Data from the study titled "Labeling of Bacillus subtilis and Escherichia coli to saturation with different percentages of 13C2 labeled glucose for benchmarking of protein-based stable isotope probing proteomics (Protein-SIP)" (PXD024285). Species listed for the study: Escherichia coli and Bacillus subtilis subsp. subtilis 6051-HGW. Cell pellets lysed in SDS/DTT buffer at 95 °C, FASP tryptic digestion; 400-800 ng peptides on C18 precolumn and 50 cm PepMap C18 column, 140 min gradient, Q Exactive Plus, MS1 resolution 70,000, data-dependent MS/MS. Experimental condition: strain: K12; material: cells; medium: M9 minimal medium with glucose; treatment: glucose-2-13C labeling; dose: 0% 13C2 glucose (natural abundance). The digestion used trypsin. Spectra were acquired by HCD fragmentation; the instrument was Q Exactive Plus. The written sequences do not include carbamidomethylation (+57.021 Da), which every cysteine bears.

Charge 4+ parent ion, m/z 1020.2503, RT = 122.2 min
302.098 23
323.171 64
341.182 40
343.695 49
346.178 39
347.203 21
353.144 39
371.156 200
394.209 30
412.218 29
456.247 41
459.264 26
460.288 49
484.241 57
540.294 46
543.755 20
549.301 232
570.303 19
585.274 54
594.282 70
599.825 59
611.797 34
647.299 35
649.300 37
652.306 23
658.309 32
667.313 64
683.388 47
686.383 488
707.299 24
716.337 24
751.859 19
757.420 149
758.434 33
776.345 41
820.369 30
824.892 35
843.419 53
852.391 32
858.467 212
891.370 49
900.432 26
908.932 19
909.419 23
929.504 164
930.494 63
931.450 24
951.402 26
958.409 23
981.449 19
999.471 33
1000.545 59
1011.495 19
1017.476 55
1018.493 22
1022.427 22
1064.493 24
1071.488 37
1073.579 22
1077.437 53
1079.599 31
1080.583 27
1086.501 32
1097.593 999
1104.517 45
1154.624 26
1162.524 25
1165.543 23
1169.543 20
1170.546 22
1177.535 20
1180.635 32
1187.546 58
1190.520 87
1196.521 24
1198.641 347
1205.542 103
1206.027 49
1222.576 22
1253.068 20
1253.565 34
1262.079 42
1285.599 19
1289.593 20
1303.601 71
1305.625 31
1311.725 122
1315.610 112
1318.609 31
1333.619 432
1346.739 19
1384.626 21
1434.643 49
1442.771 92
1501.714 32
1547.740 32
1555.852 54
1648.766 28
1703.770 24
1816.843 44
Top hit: YVIGHLCSSSTQPASDIYEDEGILMITPAATAPELTAR, 99%
Mods: only the fixed ones | Monoisotopic mass: 4076.9711 Da | Precursor error: +0.2 ppm | Explained intensity: 76% | Order not fixed by the main ion series: Y1-H5, T11-Q12, P13-A14, S15-D16, Y18-I23, P33-E34, T36-R38
Fragment ions: y3 at 347.203, y4 at 460.288, y6 at 686.383, y6^2+ at 343.695, y7 at 757.420, y8 at 858.467, y9 at 929.504, y10 at 1000.545, y11 at 1097.593, y11^2+ at 549.301, y12 at 1198.641, y12^2+ at 599.825, y13 at 1311.725, y14 at 1442.771, y15 at 1555.852, b5 at 570.303, b6 at 683.388, b7 at 843.419, b9 at 1017.476, b10 at 1104.517, b12 at 1333.619, b12^2+ at 667.313, b14 at 1501.714, b16 at 1703.770, b16^2+ at 852.391, b17 at 1816.843, b17^2+ at 908.932, b23^2+ at 1262.079, b24^2+ at 1318.609, y9-H2O^2+ at 456.247, y11-H2O^2+ at 540.294, y12-H2O at 1180.635, b9-H2O at 999.471, b10-H2O at 1086.501, b10-H2O^2+ at 543.755, b11-H2O at 1187.546, b11-H2O^2+ at 594.282, b12-H2O at 1315.610, b12-H2O^2+ at 658.309, b18-H2O^2+ at 981.449, b22-H2O^2+ at 1196.521, b23-H2O^2+ at 1253.068, b23-NH3^2+ at 1253.565, a12 at 1305.625, internal DEG at 302.098, internal TPAA at 341.182, internal MIT at 346.178, internal PASD at 371.156, internal PAATA at 412.218, internal LMIT at 459.264, internal PASDI at 484.241, internal PASDIY at 647.299